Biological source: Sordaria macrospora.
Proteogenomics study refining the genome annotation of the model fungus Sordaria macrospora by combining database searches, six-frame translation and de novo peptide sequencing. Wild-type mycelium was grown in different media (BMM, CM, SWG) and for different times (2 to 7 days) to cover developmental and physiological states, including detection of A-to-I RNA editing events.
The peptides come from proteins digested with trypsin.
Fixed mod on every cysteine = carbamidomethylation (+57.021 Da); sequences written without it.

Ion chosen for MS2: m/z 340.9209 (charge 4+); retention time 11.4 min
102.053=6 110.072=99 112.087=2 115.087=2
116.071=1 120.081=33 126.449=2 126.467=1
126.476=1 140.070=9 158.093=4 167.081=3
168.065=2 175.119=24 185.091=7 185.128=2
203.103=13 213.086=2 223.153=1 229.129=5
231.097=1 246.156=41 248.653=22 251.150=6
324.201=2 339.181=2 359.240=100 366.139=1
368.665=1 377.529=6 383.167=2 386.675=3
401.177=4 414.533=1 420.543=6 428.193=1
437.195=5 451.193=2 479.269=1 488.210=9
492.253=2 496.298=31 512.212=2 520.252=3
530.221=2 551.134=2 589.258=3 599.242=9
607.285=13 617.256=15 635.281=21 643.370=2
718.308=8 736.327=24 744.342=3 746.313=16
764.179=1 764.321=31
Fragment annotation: 359.240: y3; 110.072: imm. H; 246.156: y2; 120.081: imm. F; 496.298: y4; 175.119: y1; 248.653: y4(2+); 203.103: a2; 488.210: int DRES; 718.308: b6; 420.543: y10(3+); 251.150: int HL; 377.529: y9(3+); 229.129: y2-17; 158.093: y1-17; 401.177: int EDR; 520.252: int RESF; 383.167: int EDR-18; 112.087: imm. R-17; 213.086: b2-18; 530.221: int EDRE; 643.370: y5; 185.128: int LA; 339.181: y8(3+); 479.269: y4-17; 223.153: int HL-28; 231.097: b2
Rank 1: TEDRESFHLAR [almost certain]
Mods: none
Formula: C57H89N19O20
Precursor mass error: +1.0 ppm
Matched intensity: 69%
Backbone bonds with an ion: 8 of 10
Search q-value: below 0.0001
Protein: Cystathionine beta-synthase (SMACR_09602, A0A8S8ZJL7)
Residues: 267-277
Organism: Sordaria macrospora
Order not shown by the fragments: R4-S6